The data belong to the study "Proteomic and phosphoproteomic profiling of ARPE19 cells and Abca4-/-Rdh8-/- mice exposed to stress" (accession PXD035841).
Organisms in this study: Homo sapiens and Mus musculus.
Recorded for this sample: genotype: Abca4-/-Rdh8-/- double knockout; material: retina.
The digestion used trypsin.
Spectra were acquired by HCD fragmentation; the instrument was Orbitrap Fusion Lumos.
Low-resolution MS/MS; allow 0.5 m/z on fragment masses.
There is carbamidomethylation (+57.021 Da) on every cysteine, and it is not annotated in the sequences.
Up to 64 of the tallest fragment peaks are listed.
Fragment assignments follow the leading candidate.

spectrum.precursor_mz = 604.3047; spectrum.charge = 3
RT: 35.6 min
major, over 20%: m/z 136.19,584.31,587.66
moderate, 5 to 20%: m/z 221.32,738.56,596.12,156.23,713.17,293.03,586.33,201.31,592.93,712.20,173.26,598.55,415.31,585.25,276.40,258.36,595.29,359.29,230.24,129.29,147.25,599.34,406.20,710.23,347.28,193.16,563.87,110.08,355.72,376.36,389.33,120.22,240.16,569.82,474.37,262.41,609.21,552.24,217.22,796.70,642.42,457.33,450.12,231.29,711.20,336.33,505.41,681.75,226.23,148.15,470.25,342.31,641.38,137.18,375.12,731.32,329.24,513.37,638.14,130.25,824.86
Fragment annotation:
147.25	y1 +K
638.14	y6
342.31	b3 +IDL
587.66	b10^2
598.55	p-H2O^3
Sequences that fit:
#1 IDLDKVQTIM(+15.99)ESMGSK 0.40
#2 EKPLSGGDSEVGAPQPSR 0.20
#3 something else 0.40